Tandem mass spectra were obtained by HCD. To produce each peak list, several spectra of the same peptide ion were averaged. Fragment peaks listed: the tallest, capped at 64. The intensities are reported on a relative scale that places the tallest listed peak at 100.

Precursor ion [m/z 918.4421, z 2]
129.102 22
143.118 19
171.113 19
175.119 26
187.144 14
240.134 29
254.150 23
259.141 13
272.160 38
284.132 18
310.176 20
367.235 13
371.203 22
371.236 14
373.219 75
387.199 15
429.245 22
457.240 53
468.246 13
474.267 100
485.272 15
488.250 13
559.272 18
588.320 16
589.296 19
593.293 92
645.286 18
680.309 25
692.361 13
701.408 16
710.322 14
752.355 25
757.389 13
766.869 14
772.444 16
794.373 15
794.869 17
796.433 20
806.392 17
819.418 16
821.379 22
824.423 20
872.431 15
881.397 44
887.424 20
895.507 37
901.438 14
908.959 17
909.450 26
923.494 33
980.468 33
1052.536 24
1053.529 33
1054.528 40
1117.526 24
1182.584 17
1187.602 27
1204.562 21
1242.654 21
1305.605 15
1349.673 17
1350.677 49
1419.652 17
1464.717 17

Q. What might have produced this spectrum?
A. GITI(+31.99)NTSHVEYDTPTR
Confidence: almost certain, 99%
Competing matches: none in contention

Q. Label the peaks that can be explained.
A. 143.118 a2; 171.113 b2; 175.119 y1; 254.150 b3-H2O; 259.141 y2-NH3; 272.160 b3; 373.219 y3; 457.240 y4-NH3; 474.267 y4; 559.272 y9++; 589.296 y5; 710.322 y12++; 752.355 y6; 881.397 y7; 980.468 y8; 1117.526 y9; 1204.562 y10; 1305.605 y11; 1419.652 y12

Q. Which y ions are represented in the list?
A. y1, y3, y4, y5, y6, y7, y8, y9, y10, y11 and y12.

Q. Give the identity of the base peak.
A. The peak at m/z 474.267 belongs to y4, i.e. the last 4 residues (TPTR), charge 1+.

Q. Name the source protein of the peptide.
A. Elongation factor Tu 2 (tufB, P0CE48), residues 60 to 75 (not unique: other genes encoding it, 1).